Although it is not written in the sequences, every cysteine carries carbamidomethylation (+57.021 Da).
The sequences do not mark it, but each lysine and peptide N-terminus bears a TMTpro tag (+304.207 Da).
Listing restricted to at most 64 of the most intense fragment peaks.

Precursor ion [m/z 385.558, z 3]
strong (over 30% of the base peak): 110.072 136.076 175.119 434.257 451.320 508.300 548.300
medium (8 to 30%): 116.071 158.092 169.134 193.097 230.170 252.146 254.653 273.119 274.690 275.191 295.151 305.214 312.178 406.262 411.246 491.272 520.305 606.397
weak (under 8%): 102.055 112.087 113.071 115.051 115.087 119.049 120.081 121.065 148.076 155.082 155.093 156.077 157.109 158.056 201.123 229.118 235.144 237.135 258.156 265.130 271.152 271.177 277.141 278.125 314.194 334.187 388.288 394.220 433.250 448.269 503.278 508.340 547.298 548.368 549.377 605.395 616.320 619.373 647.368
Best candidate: ENVPVHR
Confidence: secure, 99%
Molecular formula: C44[13C]7H84N14[15N]2O14 | Calculated monoisotopic mass: 1153.6528 Da | Share of listed intensity explained: 59% | Backbone bonds with an ion: 6 of 6 | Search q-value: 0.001 | Order not fixed by the main ion series: none
Fragment ions: 175.119: y1, 312.178: y2, 411.246: y3, 508.300: y4, 254.653: y4 2+, 434.257: b1, 548.300: b2, 647.368: b3, 157.109: y1-H2O, 158.092: y1-NH3, 295.151: y2-NH3, 394.220: y3-NH3, 491.272: y4-NH3, 406.262: a1, 520.305: a2, 619.373: a3, 237.135: int(VH), 334.187: int(PVH), 102.055: immonium E, 110.072: immonium H, 112.087: immonium R-NH3, 305.214: tag ion

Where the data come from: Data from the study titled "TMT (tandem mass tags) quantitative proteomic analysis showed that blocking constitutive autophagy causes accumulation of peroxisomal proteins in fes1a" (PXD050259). Material from Arabidopsis thaliana was analysed. The sample: material: seedlings; medium: MS solid medium. The proteins had been digested by trypsin. Instrument used: Q Exactive HF. Fragmentation used: HCD.